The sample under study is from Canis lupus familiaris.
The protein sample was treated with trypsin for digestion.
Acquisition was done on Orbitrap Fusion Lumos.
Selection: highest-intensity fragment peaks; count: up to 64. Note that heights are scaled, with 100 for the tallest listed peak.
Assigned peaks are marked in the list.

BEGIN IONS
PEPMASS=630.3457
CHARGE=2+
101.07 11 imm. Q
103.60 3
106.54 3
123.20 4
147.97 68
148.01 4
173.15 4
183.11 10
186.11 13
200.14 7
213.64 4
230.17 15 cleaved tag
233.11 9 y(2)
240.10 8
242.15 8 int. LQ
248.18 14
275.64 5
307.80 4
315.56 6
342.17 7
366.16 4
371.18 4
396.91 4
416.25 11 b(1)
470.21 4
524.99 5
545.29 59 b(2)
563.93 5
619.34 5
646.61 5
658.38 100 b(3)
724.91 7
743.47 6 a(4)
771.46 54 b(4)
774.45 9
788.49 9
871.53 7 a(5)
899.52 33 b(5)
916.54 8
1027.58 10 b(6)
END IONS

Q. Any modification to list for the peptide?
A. Yes, a TMT 6/10/11-plex tag on the N-terminus.

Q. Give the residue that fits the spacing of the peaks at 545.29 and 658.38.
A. The step is 113.09; leucine or isoleucine (L/I) has residue mass 113.08 and matches it.

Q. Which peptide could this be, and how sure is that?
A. [TMT6plex]-WELLQQVD
Conf.: 98%

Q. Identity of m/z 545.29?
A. The peak at m/z 545.29 is b(2): the first 2 residues (WE), charge 1+.